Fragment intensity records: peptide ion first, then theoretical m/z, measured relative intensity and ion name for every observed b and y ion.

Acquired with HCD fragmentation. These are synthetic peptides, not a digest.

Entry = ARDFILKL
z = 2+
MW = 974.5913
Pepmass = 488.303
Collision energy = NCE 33
• 132.102;4.0 <y1>
• 228.146;2.0 <b2>
• 260.197;25.0 <y2>
• 343.172;6.0 <b3>
• 373.281;3.0 <y3>
• 490.241;18.0 <b4>
• 603.325;63.0 <b5>
• 716.409;100.0 <b6>
• 844.504;9.0 <b7>

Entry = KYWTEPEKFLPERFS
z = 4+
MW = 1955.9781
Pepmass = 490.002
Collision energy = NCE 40
• 106.050;20.7 <y1>
• 253.118;3.7 <y2>
• 292.166;8.5 <b2>
• 318.161;30.5 <y5²⁺>
• 409.219;19.5 <y3>
• 478.245;9.8 <b3>
• 512.285;4.9 <y8²⁺>
• 538.262;25.6 <y4>
• 579.293;15.9 <b4>
• 605.301;2.4 <b9²⁺>
• 625.332;6.1 <y10²⁺>
• 635.315;100.0 <y5>
• 708.335;6.1 <b5>
• 748.399;22.0 <y6>
• 895.467;24.4 <y7>
• 934.430;2.4 <b7>
• 1023.562;7.3 <y8>
• 1062.526;2.4 <b8>
• 1152.605;3.7 <y9>

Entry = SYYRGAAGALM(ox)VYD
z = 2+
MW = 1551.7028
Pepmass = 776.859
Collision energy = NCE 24
• 251.103;2.0 <b2>
• 297.108;46.9 <y2>
• 396.177;9.2 <y3>
• 449.214;4.1 <b9²⁺>
• 505.756;21.4 <b10²⁺>
• 543.212;10.2 <y4>
• 570.267;15.3 <b4>
• 579.274;100.0 <b11²⁺>
• 628.808;40.8 <b12²⁺>
• 651.811;1.0 <y12²⁺>
• 656.296;4.1 <y5>
• 698.326;9.2 <b6>
• 710.340;11.2 <b13²⁺>
• 769.363;12.2 <b7>
• 784.355;3.1 <y7>
• 826.384;4.1 <b8>
• 855.392;3.1 <y8>
• 897.421;16.3 <b9>
• 1010.505;20.4 <b10>
• 1139.551;1.0 <y11>
• 1157.541;24.5 <b11>
• 1256.609;29.6 <b12>
• 1302.615;1.0 <y12>

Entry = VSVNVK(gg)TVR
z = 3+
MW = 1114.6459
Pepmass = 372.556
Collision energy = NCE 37
• 175.119;60.0 <y1>
• 187.108;51.0 <b2>
• 274.187;22.0 <y2>
• 286.176;1.0 <b3>
• 309.190;2.0 <y4²⁺>
• 358.724;8.0 <y5²⁺>
• 375.235;100.0 <y3>
• 400.219;6.0 <b4>
• 415.746;1.0 <y6²⁺>
• 499.287;2.0 <b5>
• 617.373;71.0 <y4>
• 716.441;48.0 <y5>
• 830.484;73.0 <y6>

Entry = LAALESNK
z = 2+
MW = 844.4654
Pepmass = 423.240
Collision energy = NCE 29
• 147.113;17.0 <y1>
• 185.128;59.0 <b2>
• 256.166;14.0 <b3>
• 261.156;11.0 <y2>
• 348.188;27.0 <y3>
• 477.230;26.0 <y4>
• 590.314;22.0 <y5>
• 661.352;100.0 <y6>
• 732.389;61.0 <y7>

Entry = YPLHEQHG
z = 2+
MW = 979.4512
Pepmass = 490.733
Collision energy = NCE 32
• 213.098;31.0 <y2>
• 261.123;25.0 <b2>
• 304.133;34.0 <y5²⁺>
• 341.157;13.0 <y3>
• 360.675;19.0 <y6²⁺>
• 374.207;2.0 <b3>
• 409.201;100.0 <y7²⁺>
• 453.217;6.0 <b7²⁺>
• 470.199;29.0 <y4>
• 511.266;3.0 <b4>
• 607.258;75.0 <y5>
• 640.309;4.0 <b5>
• 720.342;47.0 <y6>
• 768.367;9.0 <b6>
• 817.395;25.0 <y7>

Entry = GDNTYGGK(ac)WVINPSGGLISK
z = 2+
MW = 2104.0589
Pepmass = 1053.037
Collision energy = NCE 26
• 147.113;7.0 <y1>
• 234.145;18.0 <y2>
• 287.099;4.0 <b3>
• 347.229;8.0 <y3>
• 388.146;13.0 <b4>
• 460.313;2.0 <y4>
• 517.334;4.0 <y5>
• 551.210;2.0 <b5>
• 574.356;7.0 <y6>
• 661.388;7.0 <y7>
• 758.441;100.0 <y8>
• 835.358;13.0 <b8>
• 859.467;4.0 <y16²⁺>
• 872.484;78.0 <y9>
• 985.568;61.0 <y10>
• 1021.437;9.0 <b9>
• 1024.526;3.0 <y19²⁺>
• 1084.636;42.0 <y11>
• 1120.506;14.0 <b10>
• 1233.590;12.0 <b11>
• 1270.715;60.0 <y12>
• 1347.633;10.0 <b12>
• 1440.821;9.0 <y13>
• 1497.842;15.0 <y14>
• 1554.864;40.0 <y15>
• 1717.927;3.0 <y16>

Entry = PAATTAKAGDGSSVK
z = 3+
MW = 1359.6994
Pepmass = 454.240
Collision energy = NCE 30
• 147.113;44.0 <y1>
• 169.097;67.0 <b2>
• 240.134;26.0 <b3>
• 246.181;10.0 <y2>
• 321.184;2.0 <b7²⁺>
• 333.213;6.0 <y3>
• 341.182;9.0 <b4>
• 356.703;8.0 <b8²⁺>
• 420.245;3.0 <y4>
• 424.727;21.0 <y9²⁺>
• 442.230;7.0 <b5>
• 442.727;8.0 <b10²⁺>
• 460.246;14.0 <y10²⁺>
• 477.267;46.0 <y5>
• 510.770;24.0 <y11²⁺>
• 513.267;9.0 <b6>
• 561.293;38.0 <y12²⁺>
• 592.294;27.0 <y6>
• 596.812;85.0 <y13²⁺>
• 632.331;100.0 <y14²⁺>
• 641.362;2.0 <b7>
• 649.315;73.0 <y7>
• 720.352;92.0 <y8>
• 848.447;26.0 <y9>
• 919.484;19.0 <y10>
• 1020.532;7.0 <y11>

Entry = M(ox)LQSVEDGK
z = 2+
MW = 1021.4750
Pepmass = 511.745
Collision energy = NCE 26
• 147.113;22.2 <y1>
• 204.134;29.6 <y2>
• 261.127;44.4 <b2>
• 319.161;22.2 <y3>
• 389.185;33.3 <b3>
• 448.204;40.7 <y4>
• 547.272;14.8 <y5>
• 575.286;14.8 <b5>
• 634.304;100.0 <y6>
• 762.363;96.3 <y7>
• 819.355;3.7 <b7>
• 875.447;25.9 <y8>

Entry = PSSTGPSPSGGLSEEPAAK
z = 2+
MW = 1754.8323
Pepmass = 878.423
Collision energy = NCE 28
• 147.113;13.0 <y1>
• 185.092;11.0 <b2>
• 218.150;17.0 <y2>
• 272.124;12.0 <b3>
• 289.187;3.0 <y3>
• 373.172;23.0 <b4>
• 386.240;100.0 <y4>
• 430.193;14.0 <b5>
• 515.282;20.0 <y5>
• 527.246;2.0 <b6>
• 571.788;15.0 <y12²⁺>
• 614.278;28.0 <b7>
• 644.325;7.0 <y6>
• 663.830;19.0 <y14²⁺>
• 692.341;31.0 <y15²⁺>
• 731.357;19.0 <y7>
• 742.865;28.0 <y16²⁺>
• 786.381;44.0 <y17²⁺>
• 798.363;9.0 <b9>
• 829.897;14.0 <y18²⁺>
• 844.441;5.0 <y8>
• 855.384;3.0 <b10>
• 901.463;11.0 <y9>
• 912.406;4.0 <b11>
• 958.484;21.0 <y10>
• 1025.490;10.0 <b12>
• 1045.516;10.0 <y11>
• 1112.522;5.0 <b13>
• 1142.569;87.0 <y12>
• 1229.601;9.0 <y13>
• 1241.564;10.0 <b14>
• 1326.654;53.0 <y14>
• 1370.607;33.0 <b15>
• 1383.675;37.0 <y15>
• 1484.723;9.0 <y16>
• 1538.697;4.0 <b17>
• 1571.755;3.0 <y17>
• 1609.734;4.0 <b18>

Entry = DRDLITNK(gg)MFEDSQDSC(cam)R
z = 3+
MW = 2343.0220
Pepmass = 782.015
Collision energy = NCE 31
• 175.119;8.0 <y1>
• 272.135;4.0 <b2>
• 335.150;5.0 <y2>
• 387.162;10.0 <b3>
• 422.182;36.0 <y3>
• 500.246;21.0 <b4>
• 535.783;32.0 <b8²⁺>
• 537.209;22.0 <y4>
• 572.222;5.0 <y9²⁺>
• 601.303;7.0 <b9²⁺>
• 613.330;81.0 <b5>
• 665.267;16.0 <y5>
• 674.838;4.0 <b10²⁺>
• 714.378;28.0 <b6>
• 739.359;3.0 <b11²⁺>
• 752.299;59.0 <y6>
• 758.811;7.0 <y11²⁺>
• 796.872;2.0 <b12²⁺>
• 815.833;2.0 <y12²⁺>
• 828.421;47.0 <b7>
• 866.357;3.0 <y13²⁺>
• 867.326;73.0 <y7>
• 996.369;73.0 <y8>
• 1070.559;11.0 <b8>
• 1143.437;100.0 <y9>
• 1201.599;10.0 <b9>
• 1274.478;31.0 <y10>

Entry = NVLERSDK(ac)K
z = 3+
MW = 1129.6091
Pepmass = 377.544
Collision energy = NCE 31
• 147.113;20.0 <y1>
• 214.119;8.0 <b2>
• 317.218;94.0 <y2>
• 327.203;1.0 <b3>
• 338.193;17.0 <y5²⁺>
• 402.714;92.0 <y6²⁺>
• 407.706;3.0 <b7²⁺>
• 432.245;3.0 <y3>
• 459.256;100.0 <y7²⁺>
• 508.790;7.0 <y8²⁺>
• 519.277;8.0 <y4>
• 675.378;4.0 <y5>
• 804.421;9.0 <y6>
• 814.405;2.0 <b7>
• 917.505;2.0 <y7>